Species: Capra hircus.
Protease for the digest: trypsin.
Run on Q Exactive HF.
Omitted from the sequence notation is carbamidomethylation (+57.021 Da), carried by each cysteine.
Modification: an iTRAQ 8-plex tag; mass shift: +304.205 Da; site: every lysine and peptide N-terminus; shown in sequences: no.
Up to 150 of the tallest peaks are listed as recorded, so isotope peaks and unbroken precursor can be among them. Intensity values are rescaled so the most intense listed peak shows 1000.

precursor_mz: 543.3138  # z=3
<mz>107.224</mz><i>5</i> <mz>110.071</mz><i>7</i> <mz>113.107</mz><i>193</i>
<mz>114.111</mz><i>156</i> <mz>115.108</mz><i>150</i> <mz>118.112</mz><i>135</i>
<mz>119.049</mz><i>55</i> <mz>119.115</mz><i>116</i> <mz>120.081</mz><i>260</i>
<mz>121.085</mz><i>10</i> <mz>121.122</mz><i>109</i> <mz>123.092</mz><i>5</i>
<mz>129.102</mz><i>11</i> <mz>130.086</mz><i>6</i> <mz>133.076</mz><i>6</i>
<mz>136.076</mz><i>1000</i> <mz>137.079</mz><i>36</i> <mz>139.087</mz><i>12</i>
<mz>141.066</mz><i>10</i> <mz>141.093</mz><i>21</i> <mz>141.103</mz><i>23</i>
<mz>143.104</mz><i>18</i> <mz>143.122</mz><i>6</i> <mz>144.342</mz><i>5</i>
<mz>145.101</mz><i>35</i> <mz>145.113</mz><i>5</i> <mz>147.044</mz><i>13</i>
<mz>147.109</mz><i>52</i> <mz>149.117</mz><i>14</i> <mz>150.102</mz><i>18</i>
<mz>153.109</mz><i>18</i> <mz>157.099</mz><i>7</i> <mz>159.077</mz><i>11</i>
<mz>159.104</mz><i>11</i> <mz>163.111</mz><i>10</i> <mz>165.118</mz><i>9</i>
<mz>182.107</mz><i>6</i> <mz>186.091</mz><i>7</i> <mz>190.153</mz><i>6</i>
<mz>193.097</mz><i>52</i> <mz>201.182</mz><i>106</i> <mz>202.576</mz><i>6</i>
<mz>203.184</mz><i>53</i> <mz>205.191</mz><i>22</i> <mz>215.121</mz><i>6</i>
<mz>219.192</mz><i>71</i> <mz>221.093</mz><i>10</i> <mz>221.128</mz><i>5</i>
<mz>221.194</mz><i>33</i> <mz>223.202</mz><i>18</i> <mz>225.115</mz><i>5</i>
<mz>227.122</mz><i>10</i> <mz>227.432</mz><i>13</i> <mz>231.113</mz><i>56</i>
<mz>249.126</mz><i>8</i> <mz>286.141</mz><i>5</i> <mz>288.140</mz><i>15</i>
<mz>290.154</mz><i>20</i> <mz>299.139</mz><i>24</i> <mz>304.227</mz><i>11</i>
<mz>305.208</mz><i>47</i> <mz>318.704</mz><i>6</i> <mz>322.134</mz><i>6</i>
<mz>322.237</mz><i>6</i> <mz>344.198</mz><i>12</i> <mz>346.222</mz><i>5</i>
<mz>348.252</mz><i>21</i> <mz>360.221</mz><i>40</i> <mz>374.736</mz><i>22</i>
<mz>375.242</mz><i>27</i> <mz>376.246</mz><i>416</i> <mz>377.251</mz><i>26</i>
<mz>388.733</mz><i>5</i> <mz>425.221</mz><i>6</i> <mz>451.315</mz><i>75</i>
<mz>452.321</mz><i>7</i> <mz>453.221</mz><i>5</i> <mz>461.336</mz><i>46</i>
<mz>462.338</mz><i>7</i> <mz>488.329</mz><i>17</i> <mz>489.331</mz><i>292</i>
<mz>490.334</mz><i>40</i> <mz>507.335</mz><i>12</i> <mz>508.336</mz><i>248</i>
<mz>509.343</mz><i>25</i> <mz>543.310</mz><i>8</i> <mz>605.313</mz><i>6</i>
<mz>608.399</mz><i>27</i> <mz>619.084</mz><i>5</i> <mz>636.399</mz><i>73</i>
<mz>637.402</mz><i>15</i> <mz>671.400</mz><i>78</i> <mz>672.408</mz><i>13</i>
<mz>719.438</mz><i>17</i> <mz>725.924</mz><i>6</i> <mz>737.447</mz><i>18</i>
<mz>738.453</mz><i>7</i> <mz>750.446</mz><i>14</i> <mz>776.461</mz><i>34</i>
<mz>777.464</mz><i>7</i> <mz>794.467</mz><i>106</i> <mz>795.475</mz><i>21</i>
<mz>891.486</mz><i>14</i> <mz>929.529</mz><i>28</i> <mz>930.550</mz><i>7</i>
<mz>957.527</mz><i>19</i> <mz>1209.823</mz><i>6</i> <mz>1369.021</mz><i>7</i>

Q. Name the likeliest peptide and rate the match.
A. AIFTGYYGK
How sure: 99%

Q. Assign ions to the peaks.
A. 451.315 [y1]; 508.336 [y2]; 671.400 [y3]; 891.486 [y5]; 376.246 [b1]; 489.331 [b2]; 636.399 [b3]; 737.447 [b4]; 794.467 [b5]; 957.527 [b6]; 719.438 [b4-H2O]; 776.461 [b5-H2O]; 348.252 [a1]; 461.336 [a2]; 608.399 [a3]; 929.529 [a6]; 543.310 [precursor^3]; 141.066 [int TG-H2O]; 159.077 [int TG]; 193.097 [int GY-CO]; 221.093 [int GY]; 136.076 [immonium Y]; 305.208 [whole tag]; 113.107 [reporter ion]; 114.111 [reporter ion]; 115.108 [reporter ion]; 118.112 [reporter ion]; 119.115 [reporter ion]; 121.122 [reporter ion]; 137.079 [immonium Y 13C]; 377.251 [b1 13C]; 452.321 [y1 13C]; 462.338 [a2 13C]; 490.334 [b2 13C]; 509.343 [y2 13C]; 637.402 [b3 13C]; 672.408 [y3 13C]; 738.453 [b4 13C]; 777.464 [b5-H2O 13C]; 795.475 [b5 13C]

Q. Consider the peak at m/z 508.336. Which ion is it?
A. That's y2 at m/z 508.336, in other words the last 2 residues (GK), charge 1+.

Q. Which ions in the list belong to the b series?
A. b1, b2, b3, b4, b5 and b6.

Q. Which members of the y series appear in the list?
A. y1, y2, y3 and y5.